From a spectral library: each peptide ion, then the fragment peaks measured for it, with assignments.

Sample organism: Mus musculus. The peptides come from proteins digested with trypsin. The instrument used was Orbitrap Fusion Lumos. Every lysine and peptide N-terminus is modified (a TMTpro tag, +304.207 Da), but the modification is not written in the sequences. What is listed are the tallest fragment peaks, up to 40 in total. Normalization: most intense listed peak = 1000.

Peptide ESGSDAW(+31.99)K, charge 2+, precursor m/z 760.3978
  mass=110.0712;height=141
  mass=138.0546;height=148
  mass=175.1187;height=230
  mass=216.1221;height=94
  mass=230.1698;height=1000
  mass=233.1797;height=427
  mass=262.1278;height=119
  mass=305.2139;height=612 <intact tag>
  mass=321.2083;height=118
  mass=323.2240;height=181
  mass=362.2358;height=203
  mass=388.2880;height=178
  mass=406.2619;height=320 <a1>
  mass=434.2566;height=815 <b1>
  mass=451.3194;height=509 <y1>
  mass=521.2888;height=253 <b2>
  mass=578.3081;height=125 <b3>
  mass=641.8480;height=103
  mass=652.3618;height=405 <y2-NH3>
  mass=669.3885;height=283 <y2>
  mass=740.4258;height=695 <y3>
  mass=780.3680;height=895 <b5>
  mass=851.4077;height=334 <b6>
  mass=854.3796;height=101
  mass=855.4534;height=170 <y4>
  mass=868.4354;height=458
  mass=972.9052;height=102
  mass=999.5032;height=131 <y6>
  mass=1054.5380;height=156
  mass=1069.4796;height=275 <b7>
  mass=1086.5339;height=447 <y7>
  mass=1087.4874;height=150
  mass=1215.5731;height=181
  mass=1290.6243;height=224
  mass=1316.5278;height=94
  mass=1347.6559;height=251
  mass=1358.4930;height=174
  mass=1358.6548;height=428
  mass=1359.6539;height=905
  mass=1362.5018;height=156
Match confidence: good